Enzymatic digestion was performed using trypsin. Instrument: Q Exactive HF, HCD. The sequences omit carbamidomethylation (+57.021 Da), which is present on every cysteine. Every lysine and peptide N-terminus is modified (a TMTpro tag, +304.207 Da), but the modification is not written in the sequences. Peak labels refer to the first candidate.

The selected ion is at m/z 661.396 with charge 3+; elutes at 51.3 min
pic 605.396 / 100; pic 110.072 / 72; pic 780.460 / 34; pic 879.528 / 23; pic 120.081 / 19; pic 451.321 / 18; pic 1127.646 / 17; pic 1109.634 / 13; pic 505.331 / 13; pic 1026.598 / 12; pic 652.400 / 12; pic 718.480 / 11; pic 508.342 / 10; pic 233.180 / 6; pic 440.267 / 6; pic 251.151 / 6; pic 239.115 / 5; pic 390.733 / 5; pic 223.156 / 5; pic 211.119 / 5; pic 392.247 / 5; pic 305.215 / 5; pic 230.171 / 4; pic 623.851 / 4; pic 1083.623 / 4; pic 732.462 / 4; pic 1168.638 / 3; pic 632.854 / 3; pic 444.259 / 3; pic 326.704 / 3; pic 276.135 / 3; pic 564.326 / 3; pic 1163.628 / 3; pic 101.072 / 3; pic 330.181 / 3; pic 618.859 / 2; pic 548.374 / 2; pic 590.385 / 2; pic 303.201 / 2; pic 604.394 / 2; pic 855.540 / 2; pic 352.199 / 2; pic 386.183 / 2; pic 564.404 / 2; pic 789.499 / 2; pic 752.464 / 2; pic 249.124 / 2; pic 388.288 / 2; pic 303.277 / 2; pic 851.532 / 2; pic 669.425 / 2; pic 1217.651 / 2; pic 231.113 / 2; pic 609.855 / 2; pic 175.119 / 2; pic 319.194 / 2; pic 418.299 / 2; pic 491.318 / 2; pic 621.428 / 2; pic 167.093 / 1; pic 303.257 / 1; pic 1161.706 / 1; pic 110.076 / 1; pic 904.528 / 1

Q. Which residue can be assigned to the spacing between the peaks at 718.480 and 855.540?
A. It works out to 137.060, which fits histidine (H) (residue mass 137.059).

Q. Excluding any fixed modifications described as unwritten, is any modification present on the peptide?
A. Modifications to report: none.

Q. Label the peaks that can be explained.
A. 101.072 imm. Q | 110.072 imm. H | 120.081 imm. F | 211.119 int TH-CO | 223.156 int HL-CO | 231.113 int FT-H2O | 239.115 int TH | 249.124 int FT | 251.151 int HL | 276.135 int FQ | 303.201 y(3)++ | 305.215 intact tag | 352.199 int THL | 386.183 int FTH | 392.247 b(1) | 451.321 y(1) | 491.318 y(2)-NH3 | 505.331 b(2) | 508.342 y(2) | 605.396 y(3) | 623.851 b(8)-H2O++ | 632.854 b(8)++ | 652.400 b(3) | 718.480 y(4) | 752.464 a(4) | 780.460 b(4) | 851.532 a(5) | 855.540 y(5) | 879.528 b(5) | 1026.598 b(6) | 1109.634 b(7)-H2O | 1127.646 b(7)

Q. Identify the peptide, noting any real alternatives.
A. SIFQVFTHLPGK
Certainty: 99%